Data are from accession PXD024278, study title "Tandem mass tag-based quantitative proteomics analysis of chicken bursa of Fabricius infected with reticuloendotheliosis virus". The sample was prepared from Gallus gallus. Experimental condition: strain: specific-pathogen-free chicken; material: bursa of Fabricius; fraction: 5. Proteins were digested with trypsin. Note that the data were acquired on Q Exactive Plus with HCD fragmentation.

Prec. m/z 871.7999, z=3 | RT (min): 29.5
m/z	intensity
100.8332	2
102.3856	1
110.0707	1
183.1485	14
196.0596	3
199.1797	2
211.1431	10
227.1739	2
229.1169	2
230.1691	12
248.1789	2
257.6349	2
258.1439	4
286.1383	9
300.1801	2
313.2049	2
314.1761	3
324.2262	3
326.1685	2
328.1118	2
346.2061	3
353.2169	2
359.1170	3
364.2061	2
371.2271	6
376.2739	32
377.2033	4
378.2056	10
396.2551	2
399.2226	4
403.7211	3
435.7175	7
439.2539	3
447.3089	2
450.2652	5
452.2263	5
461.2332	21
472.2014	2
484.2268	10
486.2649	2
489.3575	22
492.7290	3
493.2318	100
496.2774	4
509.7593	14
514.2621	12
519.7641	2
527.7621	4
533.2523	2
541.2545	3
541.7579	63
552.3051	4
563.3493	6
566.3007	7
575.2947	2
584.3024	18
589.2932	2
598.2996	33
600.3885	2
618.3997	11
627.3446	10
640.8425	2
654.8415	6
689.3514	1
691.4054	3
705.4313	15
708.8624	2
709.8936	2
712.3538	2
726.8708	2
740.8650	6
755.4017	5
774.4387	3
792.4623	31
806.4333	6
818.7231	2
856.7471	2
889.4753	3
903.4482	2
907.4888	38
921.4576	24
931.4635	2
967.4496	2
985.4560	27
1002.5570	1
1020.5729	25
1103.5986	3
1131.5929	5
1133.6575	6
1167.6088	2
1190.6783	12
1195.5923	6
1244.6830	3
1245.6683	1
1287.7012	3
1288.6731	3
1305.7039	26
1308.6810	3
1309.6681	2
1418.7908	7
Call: [TMT6plex]-M[Oxidation]HLQDDPLLN[Deamidated]GLLDSSELK[TMT6plex], confident, 99%
Molecular formula: C108[13C]8H191N25[15N]2O38S
Precursor error: +0.2 ppm
Matched intensity: 83%
Cleavages seen: 18 of 18
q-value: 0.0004
Measured neutral mass: 2612.378 Da
Order taken from the database: none
Fragment matches: 376.2739 [y1], 489.3575 [y2], 618.3997 [y3], 705.4313 [y4], 353.2169 [y4++], 792.4623 [y5], 907.4888 [y6], 1020.5729 [y7], 1133.6575 [y8], 1190.6783 [y9], 1305.7039 [y10], 1418.7908 [y11], 709.8936 [y11++], 377.2033 [b1], 514.2621 [b2], 257.6349 [b2++], 627.3446 [b3], 314.1761 [b3++], 755.4017 [b4], 378.2056 [b4++], 435.7175 [b5++], 985.4560 [b6], 493.2318 [b6++], 541.7579 [b7++], 1195.5923 [b8], 598.2996 [b8++], 1308.6810 [b9], 654.8415 [b9++], 712.3538 [b10++], 740.8650 [b11++], 600.3885 [y3-H2O], 889.4753 [y6-H2O], 1002.5570 [y7-H2O], 1287.7012 [y10-H2O], 1288.6731 [y10-NH3], 450.2652 [b2-CH4SO], 563.3493 [b3-CH4SO], 691.4054 [b4-CH4SO], 806.4333 [b5-CH4SO], 921.4576 [b6-CH4SO], 967.4496 [b6-H2O], 484.2268 [b6-H2O++], 1131.5929 [b8-CH4SO], 589.2932 [b8-H2O++], 1244.6830 [b9-CH4SO], 486.2649 [a2], 183.1485 [int. PL-CO], 199.1797 [int. LL-CO], 211.1431 [int. PL], 227.1739 [int. LL], 229.1169 [int. LN[Deamidated]], 286.1383 [int. LN[Deamidated]G], 324.2262 [int. PLL], 326.1685 [int. DPL], 328.1118 [int. DDP], 359.1170 [int. QDD], 399.2226 [int. LLN[Deamidated]G], 439.2539 [int. DPLL], 472.2014 [int. LQDD], 496.2774 [int. PLLN[Deamidated]G], 110.0707 [imm(H)], 230.1691 [tag ion]